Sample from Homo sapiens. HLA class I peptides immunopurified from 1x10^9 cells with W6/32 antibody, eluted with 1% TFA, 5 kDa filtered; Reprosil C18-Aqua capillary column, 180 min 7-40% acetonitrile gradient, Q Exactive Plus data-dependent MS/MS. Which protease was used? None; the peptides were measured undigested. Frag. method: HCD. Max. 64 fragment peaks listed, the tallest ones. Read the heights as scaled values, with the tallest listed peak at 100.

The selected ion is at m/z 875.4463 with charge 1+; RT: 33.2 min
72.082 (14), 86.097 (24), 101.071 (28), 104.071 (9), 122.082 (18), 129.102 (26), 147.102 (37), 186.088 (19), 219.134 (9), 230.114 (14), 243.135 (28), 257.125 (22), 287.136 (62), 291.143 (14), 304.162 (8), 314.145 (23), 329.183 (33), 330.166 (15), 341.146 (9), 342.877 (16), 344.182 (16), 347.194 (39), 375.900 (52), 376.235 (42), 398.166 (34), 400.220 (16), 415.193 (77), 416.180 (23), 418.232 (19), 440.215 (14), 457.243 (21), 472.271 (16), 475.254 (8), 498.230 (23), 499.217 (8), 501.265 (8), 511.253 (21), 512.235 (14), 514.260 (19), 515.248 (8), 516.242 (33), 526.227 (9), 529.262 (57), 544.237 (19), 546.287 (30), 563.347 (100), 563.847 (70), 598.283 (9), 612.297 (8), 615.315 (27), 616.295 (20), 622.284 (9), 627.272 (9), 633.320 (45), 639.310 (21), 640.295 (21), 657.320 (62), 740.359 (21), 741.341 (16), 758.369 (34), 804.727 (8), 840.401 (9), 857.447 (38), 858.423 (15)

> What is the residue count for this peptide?
8 residues.

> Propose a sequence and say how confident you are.
1. IETGQQTV (99%)

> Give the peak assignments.
mz,ion
72.08,imm. V
86.10,imm. L/I
101.07,imm. Q
219.13,y2
243.14,b2
287.14,internal-TGQ
314.15,internal-GQQ
329.18,y3-H2O
344.18,b3
347.19,y3
415.19,internal-TGQQ
416.18,internal-ETGQ
457.24,y4-H2O
475.25,y4
501.27,a5
511.25,b5-H2O
512.24,b5-NH3
514.26,y5-H2O
515.25,y5-NH3
529.26,b5
615.32,y6-H2O
616.30,y6-NH3
633.32,y6
639.31,b6-H2O
640.30,b6-NH3
657.32,b6
740.36,b7-H2O
741.34,b7-NH3
758.37,b7
857.45,precursor-H2O
858.42,precursor-NH3

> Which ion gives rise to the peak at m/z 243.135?
m/z: 243.135 | Ion: b2 | Description: the first 2 residues (IE), charge 1+